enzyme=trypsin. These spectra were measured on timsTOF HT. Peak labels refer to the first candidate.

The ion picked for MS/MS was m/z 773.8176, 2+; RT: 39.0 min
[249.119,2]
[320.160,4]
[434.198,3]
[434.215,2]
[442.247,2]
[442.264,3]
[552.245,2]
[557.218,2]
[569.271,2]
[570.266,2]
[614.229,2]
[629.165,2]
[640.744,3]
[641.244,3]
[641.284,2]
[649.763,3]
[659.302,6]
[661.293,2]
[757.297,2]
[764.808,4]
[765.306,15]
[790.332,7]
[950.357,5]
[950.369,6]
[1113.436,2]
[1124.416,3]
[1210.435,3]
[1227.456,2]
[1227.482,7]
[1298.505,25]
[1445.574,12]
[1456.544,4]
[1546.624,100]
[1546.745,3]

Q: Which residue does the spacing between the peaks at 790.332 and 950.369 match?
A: They sit 160.037 apart, and that matches cysteine (C) with carbamidomethylation (residue mass 160.031).

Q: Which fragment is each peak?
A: {"y4": 442.247, "y6 +GC[Carbamidomethyl]": 659.302, "y7 +M": 790.332, "y8 +C[Carbamidomethyl]": 950.369, "y9 +Y": 1113.436, "y9^2": 557.218, "y10 +N": 1227.482, "y10^2": 614.229, "y11 +A": 1298.505, "y11^2": 649.763, "y12 +F": 1445.574, "b2 +TF": 249.119, "b3 +A": 320.160, "b4 +N": 434.198, "b6 +YC[Carbamidomethyl]": 757.297, "y6-H2O": 641.284, "y10-NH3": 1210.435, "y11-H2O^2": 640.744, "y11-NH3^2": 641.244, "p-H2O^2": 764.808, "p-NH3^2": 765.306, "p": 1546.624}

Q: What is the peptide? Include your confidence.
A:
* TFANYC[Carbamidomethyl]MGC[Carbamidomethyl]HSAK | 0.99